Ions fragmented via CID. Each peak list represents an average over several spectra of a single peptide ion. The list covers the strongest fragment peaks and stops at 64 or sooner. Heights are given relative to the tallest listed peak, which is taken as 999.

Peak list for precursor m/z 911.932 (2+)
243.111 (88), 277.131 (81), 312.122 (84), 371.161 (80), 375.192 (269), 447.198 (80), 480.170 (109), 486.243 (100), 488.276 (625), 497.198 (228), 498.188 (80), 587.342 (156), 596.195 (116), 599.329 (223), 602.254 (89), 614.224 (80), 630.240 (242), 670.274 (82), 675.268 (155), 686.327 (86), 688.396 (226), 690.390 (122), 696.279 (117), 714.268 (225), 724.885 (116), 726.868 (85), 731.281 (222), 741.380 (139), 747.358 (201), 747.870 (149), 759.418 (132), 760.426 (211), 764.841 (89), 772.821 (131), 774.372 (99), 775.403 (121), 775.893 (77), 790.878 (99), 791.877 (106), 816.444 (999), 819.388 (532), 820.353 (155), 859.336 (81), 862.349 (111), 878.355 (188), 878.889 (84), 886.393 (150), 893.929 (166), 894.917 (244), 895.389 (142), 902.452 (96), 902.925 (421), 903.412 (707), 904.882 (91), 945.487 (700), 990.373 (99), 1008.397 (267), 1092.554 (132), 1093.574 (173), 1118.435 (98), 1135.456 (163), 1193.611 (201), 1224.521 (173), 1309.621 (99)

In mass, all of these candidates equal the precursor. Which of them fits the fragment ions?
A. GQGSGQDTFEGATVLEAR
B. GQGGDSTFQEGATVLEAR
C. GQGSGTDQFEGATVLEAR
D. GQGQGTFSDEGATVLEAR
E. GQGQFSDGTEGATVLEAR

A, peptide GQGSGQDTFEGATVLEAR. b and y ions matched: 17 for A, 12 for B, 15 for C, 14 for D and 14 for E.

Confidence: very strong, 99%
Peak identities: 243.111 = b3, 312.122 = b4-H2O, 375.192 = y3, 488.276 = y4, 497.198 = b6-H2O, 498.188 = b6-NH3, 587.342 = y5, 602.254 = a7, 630.240 = b7, 688.396 = y6, 714.268 = b8-NH3, 731.281 = b8, 747.358 = y14++, 747.870 = y14++ iso1, 759.418 = y7, 790.878 = y15++, 816.444 = y8, 819.388 = y16++, 878.355 = b9, 902.925 = p-H2O++, 903.412 = p-NH3++, 945.487 = y9, 990.373 = b10-NH3, 1092.554 = y10, 1093.574 = y10 iso1, 1118.435 = b12-NH3, 1135.456 = b12, 1193.611 = y11